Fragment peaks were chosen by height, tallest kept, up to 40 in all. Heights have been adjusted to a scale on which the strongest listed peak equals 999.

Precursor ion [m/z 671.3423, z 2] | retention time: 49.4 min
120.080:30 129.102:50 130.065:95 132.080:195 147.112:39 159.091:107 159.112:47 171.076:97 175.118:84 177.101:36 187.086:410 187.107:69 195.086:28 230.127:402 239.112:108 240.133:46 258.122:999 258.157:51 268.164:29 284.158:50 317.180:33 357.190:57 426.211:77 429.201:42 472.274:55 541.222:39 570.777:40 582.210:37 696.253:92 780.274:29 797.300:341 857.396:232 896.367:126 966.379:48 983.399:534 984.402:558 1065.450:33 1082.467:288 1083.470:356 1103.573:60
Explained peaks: nothing assigned
Best hit: not identified
Neutral mass: 1340.670 Da

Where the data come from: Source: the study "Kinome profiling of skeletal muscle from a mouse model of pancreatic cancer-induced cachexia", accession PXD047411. The sample under study is from Mus musculus. Sample details: strain: C57BL/6J; material: quadriceps muscle; extract: multiplexed kinase inhibitor bead enrichment. Digestion enzyme: trypsin. Measured on Q Exactive HF (HCD).